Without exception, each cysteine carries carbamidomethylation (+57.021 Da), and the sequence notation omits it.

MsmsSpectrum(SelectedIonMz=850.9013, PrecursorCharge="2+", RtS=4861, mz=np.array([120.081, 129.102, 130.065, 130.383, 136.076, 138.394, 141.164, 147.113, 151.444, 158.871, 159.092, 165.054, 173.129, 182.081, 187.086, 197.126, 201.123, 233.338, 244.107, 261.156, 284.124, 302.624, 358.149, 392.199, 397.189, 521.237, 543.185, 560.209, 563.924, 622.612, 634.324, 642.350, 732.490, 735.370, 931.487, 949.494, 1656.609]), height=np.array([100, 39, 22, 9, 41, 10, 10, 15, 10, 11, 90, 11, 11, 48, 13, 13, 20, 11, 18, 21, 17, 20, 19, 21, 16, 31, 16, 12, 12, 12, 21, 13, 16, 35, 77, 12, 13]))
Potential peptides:
1. (pyro)-QVWGNSDPVTLEMNK, probability 99%
Modifications: cyclisation to pyroglutamate on the N-terminus
Calculated mass: 1699.7876 Da
Precursor error: +0.3 ppm
Bond coverage: 8 of 14
Protein match: Nephrocystin 3-like N-terminal domain-containing protein (ASPBRDRAFT_162737, A0A1L9U5M6)
Protein positions: 1844-1858
Organism: Aspergillus brasiliensis
Precursor neutral mass: 1699.788 Da
Order not shown by the fragments: Q1-W3, G4-D7, P8-V9
Annotation: 129.102 (y1-18); 147.113 (y1); 159.092 (imm W); 261.156 (y2); 358.149 (int. WGN); 392.199 (y3); 397.189 (b3); 521.237 (y4); 634.324 (y5); 735.370 (y6); 931.487 (y8)

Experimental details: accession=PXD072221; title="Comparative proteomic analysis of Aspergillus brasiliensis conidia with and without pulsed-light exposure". Material from Aspergillus brasiliensis CBS 101740 was analysed. The sample: strain: CBS 101740; material: conidia; treatment: untreated control; dose: 0 J/cm2. Digestion was done with trypsin. The spectra were recorded on Q Exactive HF.